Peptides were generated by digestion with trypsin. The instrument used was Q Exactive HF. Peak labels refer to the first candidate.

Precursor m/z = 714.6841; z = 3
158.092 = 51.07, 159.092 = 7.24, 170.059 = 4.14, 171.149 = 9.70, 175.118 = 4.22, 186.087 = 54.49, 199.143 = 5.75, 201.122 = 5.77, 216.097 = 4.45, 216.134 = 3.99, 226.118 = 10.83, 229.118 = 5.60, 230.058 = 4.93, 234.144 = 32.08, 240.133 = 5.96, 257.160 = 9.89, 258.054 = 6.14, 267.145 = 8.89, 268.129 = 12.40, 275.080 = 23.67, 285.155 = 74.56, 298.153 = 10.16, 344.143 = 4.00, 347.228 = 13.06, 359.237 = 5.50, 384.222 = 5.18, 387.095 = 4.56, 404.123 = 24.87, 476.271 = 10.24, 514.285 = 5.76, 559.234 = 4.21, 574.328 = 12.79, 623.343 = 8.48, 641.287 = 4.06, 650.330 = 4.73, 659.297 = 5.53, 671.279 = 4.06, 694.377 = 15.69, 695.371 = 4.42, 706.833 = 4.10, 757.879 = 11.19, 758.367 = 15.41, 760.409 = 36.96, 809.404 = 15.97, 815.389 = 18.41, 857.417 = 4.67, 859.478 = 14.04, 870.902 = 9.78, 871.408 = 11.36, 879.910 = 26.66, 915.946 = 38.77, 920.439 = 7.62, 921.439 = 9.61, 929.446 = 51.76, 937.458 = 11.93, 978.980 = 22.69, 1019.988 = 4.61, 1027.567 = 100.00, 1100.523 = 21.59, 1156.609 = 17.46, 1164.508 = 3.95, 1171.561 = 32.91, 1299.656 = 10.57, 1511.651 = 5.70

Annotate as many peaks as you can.
| m/z | ion |
|---|---|
| 234.144 | y2 +SK |
| 347.228 | y3 +I |
| 476.271 | y4 +E |
| 623.343 | y5 +F |
| 694.377 | y6 +A |
| 809.404 | y7 +D |
| 937.458 | y8 +Q |
| 1100.523 | y9 +Y |
| 1171.561 | y10 +A |
| 1299.656 | y11 +K |
| 650.330 | y11^2+ |
| 757.879 | y13^2+ +SQ |
| 815.389 | y14^2+ +D |
| 879.910 | y15^2+ +E |
| 929.446 | y16^2+ +V |
| 978.980 | y17^2+ +V |
| 186.087 | b2 +NA |
| 285.155 | b3 +V |
| 384.222 | b4 +V |
| 216.134 | y2-H2O |
| 920.439 | y8-NH3 |
| 870.902 | y15-H2O^2+ |
| 267.145 | b3-H2O |
| 268.129 | b3-NH3 |
| 158.092 | a2 |
| 257.160 | a3 |
| 171.149 | int(VV-CO) |
| 199.143 | int(VV) |
| 201.122 | int(IS) |
| 216.097 | int(SQ) |
| 229.118 | int(VE) |
| 344.143 | int(VED) |
| 871.408 | y15-H2O^2+ 13C |

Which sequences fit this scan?
1. NAVVEDSQKAYQDAFEISK (prob. 0.99)

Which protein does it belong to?
14-3-3 protein zeta (A0A7M7QM96), residues 141 to 159.

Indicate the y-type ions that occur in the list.
y2, y3, y4, y5, y6, y7, y8, y9, y10, y11, y13, y14, y15, y16 and y17.

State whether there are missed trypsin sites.
After K9; 1 in total.

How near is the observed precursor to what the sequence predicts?
The calculated value is m/z 714.6832, and the resulting error is +1.3 ppm.